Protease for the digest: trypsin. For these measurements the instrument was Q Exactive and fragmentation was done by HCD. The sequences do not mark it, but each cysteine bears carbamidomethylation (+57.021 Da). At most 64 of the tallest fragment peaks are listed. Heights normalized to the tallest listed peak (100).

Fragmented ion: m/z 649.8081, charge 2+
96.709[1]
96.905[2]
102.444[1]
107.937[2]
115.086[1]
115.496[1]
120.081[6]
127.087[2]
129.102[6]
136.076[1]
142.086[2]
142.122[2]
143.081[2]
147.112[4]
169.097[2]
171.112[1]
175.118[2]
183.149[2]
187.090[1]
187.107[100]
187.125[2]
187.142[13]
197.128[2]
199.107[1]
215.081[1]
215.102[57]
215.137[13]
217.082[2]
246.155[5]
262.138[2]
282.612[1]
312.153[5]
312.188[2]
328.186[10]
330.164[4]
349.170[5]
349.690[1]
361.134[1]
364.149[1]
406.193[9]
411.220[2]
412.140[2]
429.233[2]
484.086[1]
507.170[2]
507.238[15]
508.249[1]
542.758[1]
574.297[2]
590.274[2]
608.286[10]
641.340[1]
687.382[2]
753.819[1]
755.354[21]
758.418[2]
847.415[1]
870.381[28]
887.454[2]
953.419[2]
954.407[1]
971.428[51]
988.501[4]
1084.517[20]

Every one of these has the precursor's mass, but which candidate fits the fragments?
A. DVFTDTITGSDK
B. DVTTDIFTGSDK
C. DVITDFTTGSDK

C, that is, DVITDFTTGSDK. Matched ions (b and y): 8 for A, 8 for B and 14 for C.

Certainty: very high
Interpreted peaks: 120.081 = immonium F; 129.102 = y1-H2O; 147.112 = y1; 187.107 = a2; 187.142 = internal IT-CO; 197.128 = internal IT-H2O; 215.102 = b2; 215.137 = internal IT; 217.082 = internal TD; 262.138 = y2; 312.153 = internal ITD-H2O; 328.186 = b3; 330.164 = internal ITD; 349.170 = y3; 361.134 = internal TGSD; 364.149 = internal TDF; 406.193 = y4; 411.220 = b4-H2O; 429.233 = b4; 507.238 = y5; 542.758 = y10^2; 590.274 = y6-H2O; 608.286 = y6; 755.354 = y7; 870.381 = y8; 953.419 = y9-H2O; 954.407 = y9-NH3; 971.428 = y9; 1084.517 = y10